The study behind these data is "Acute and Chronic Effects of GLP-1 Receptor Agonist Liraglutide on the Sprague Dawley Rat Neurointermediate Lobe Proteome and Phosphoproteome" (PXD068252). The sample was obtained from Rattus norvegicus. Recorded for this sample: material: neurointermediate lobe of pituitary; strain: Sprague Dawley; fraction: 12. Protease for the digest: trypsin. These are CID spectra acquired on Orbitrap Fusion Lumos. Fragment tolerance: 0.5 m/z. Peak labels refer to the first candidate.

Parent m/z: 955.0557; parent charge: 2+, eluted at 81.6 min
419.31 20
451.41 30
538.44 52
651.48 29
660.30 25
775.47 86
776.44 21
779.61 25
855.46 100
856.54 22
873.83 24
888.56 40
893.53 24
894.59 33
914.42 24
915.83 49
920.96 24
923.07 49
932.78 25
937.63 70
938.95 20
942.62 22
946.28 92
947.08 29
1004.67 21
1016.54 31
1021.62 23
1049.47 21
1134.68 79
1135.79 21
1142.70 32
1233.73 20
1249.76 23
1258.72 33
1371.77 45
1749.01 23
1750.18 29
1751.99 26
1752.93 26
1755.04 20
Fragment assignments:
y1: 451.41
y2: 538.44
y3: 651.48
y4: 779.61
y5: 893.53
y6: 1021.62
y7: 1134.68
y8: 1249.76
b1: 419.31
b3: 660.30
b4: 775.47
b5: 888.56
b6: 1016.54
b8: 1258.72
b9: 1371.77
y6-NH3: 1004.67
parent-H2O^2: 946.28
b4 M+1: 776.44
y7 M+1: 1135.79
Call: (+304.21)-NIQDIQNQISK(+304.21) (prob. 99%)
Theoretical neutral mass: 1908.0926 Da
Mass error: +2.2 ppm
Precursor neutral mass: 1908.097 Da